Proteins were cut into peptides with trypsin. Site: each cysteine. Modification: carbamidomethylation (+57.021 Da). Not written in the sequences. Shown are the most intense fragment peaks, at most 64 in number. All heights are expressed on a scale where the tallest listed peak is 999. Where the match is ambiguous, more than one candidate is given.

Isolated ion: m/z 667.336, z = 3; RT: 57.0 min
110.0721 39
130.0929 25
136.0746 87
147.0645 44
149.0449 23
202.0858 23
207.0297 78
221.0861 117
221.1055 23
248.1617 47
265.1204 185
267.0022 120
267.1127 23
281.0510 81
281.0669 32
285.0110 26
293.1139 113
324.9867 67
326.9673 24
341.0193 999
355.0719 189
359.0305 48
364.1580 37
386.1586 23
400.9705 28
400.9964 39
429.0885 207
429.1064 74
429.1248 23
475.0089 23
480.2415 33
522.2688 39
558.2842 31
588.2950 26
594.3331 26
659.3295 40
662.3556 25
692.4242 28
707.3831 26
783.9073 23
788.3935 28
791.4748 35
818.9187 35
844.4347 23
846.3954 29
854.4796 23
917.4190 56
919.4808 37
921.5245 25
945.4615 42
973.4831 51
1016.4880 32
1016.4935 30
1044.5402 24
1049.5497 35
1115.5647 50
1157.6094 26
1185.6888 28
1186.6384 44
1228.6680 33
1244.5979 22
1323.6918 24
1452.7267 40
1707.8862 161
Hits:
#1 YEAAIEHHEEVVLMTTK [near certain]
Chemical formula: C88H138N22O29S | Calculated mass: 1998.9721 Da | Bonds covered: 8 of 16 | Precursor neutral mass: 1998.986 Da
Peaks accounted for: 110.0721 is H immonium, 136.0746 is Y immonium, 248.1617 is y2, 265.1204 is a2, 293.1139 is b2, 480.2415 is y4, 791.4748 is y7, 818.9187 is y14^2+, 1049.5497 is y9, 1323.6918 is y11, 1452.7267 is y12, 1707.8862 is y15